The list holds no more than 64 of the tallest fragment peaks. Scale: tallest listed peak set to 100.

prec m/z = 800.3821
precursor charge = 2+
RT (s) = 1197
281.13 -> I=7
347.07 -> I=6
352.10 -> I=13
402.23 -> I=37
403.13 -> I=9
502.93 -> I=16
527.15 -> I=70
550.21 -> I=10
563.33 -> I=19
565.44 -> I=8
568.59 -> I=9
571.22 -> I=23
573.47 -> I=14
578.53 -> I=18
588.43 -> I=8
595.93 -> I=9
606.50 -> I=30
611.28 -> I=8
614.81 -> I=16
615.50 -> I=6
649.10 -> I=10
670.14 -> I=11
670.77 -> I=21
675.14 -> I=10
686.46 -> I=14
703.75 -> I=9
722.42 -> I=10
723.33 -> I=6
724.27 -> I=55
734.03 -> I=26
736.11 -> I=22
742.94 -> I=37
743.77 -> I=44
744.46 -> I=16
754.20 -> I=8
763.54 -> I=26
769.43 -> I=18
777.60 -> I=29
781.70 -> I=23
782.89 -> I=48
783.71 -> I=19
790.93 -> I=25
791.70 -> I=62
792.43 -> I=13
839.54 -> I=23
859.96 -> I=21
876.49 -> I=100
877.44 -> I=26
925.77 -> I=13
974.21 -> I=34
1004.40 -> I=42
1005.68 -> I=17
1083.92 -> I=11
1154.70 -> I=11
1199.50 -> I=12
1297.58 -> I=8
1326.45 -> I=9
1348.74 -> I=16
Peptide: LEESHQNSSADQVR
Confidence: 0.99
Formula: C63H102N22O27
Calculated mass: 1598.7285 Da
Mass error: +13.2 ppm
Share of listed intensity explained: 37%
Measured neutral mass: 1598.750 Da
Order not shown by the fragments: S4-H5, N7-S8, A10-D11, V13-R14
Peak labels:
ion	m/z
y3	402.23
y5	588.43
y6	675.14
y8	876.49
y9	1004.40
y9(2+)	502.93
y11(2+)	614.81
y13(2+)	743.77
b6	724.27
b12	1326.45
y5-NH3 or y10(2+)	571.22
p-H2O(2+)	791.70
y3 iso1	403.13
y8 iso1	877.44

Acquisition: Conditions of this sample: organism: Azotobacter chroococcum; strain: NCIMB 8003; material: cells. Proteolysis: trypsin. Mass spectrometer: Orbitrap Fusion. Fragmentation method: CID. The fragment scans are low resolution (about ±0.5 m/z).